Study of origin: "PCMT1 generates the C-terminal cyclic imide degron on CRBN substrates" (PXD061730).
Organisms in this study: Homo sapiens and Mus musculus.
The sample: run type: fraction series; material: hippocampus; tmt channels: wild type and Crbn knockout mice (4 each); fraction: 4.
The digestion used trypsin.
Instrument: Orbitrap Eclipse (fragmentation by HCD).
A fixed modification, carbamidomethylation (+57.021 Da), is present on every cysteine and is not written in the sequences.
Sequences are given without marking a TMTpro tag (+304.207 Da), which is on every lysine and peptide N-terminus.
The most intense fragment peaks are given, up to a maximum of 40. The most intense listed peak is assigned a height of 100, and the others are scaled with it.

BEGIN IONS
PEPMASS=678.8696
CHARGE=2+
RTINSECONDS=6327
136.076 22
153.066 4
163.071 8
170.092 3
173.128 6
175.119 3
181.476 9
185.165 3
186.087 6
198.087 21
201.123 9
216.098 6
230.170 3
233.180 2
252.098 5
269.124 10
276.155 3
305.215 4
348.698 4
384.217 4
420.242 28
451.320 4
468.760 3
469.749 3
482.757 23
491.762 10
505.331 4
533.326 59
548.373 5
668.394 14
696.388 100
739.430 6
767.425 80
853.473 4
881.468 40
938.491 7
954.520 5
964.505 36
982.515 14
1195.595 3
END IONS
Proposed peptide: DLYANTVLSG [near certain]
Chemical formula: C54[13C]7H98N12[15N]2O20
Calculated monoisotopic mass: 1355.7257 Da
Error: -0.8 ppm
Intensity explained: 81%
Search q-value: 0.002
Precursor neutral mass: 1355.725 Da
Peptide ends: one end was not made by the enzyme
Order taken from the database: S9-G10
Fragment ions: 163.071: y2, 276.155: y3, 420.242: b1, 533.326: b2, 696.388: b3, 767.425: b4, 881.468: b5, 982.515: b6, 964.505: b6-H2O, 505.331: a2, 668.394: a3, 739.430: a4, 853.473: a5, 954.520: a6, 173.128: internal TV-CO, 186.087: internal AN, 198.087: internal NT-H2O, 201.123: internal TV, 216.098: internal NT, 136.076: Y immonium, 305.215: intact tag